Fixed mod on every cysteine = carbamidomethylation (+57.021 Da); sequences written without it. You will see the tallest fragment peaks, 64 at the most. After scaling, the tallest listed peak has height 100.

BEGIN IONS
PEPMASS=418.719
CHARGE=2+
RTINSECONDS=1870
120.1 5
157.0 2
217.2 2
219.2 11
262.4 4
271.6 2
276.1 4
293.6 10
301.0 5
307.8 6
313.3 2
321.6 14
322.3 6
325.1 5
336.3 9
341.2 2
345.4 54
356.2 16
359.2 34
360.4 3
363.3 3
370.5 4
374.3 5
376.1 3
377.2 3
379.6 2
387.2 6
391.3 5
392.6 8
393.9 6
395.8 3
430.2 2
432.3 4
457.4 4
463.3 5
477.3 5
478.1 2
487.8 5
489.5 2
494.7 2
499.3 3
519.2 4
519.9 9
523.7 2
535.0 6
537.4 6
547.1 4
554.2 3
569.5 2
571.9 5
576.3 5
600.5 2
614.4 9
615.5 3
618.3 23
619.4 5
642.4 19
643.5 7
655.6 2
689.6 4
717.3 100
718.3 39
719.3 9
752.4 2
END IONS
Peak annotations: 345.4 = y(6)(2+), 356.2 = b(3) +FAH, 519.2 = b(4) +Y, 717.3 = b(6) +VV, 359.2 = b(6)(2+), 463.3 = y(4)-18, 336.3 = y(6)-18(2+), 219.2 = y(2) or b(2), 618.3 = y(5) or b(5), 718.3 = b(6)+i
Peptide matches:
* FAHYVVT | probable, 95%
Mods: none
Molecular formula: C41H57N9O10
Monoisotopic mass: 835.4228 Da
Bonds covered: 4 of 6
Source protein: Inter-alpha-trypsin inhibitor heavy chain H1 (ITIH1, P19827)
Organism: Homo sapiens
Observed mass: 835.423 Da
Cleavage: one end was not made by the enzyme
Order taken from the database: A2-H3

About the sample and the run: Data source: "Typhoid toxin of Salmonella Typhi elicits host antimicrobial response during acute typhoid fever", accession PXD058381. Sample origin: Homo sapiens. Sample details: material: blood plasma, immunodepleted of 14 abundant proteins. Peptides were produced with trypsin as the protease. For these measurements the instrument was LTQ Orbitrap Elite and fragmentation was done by CID. Fragment tolerance: 0.5 m/z.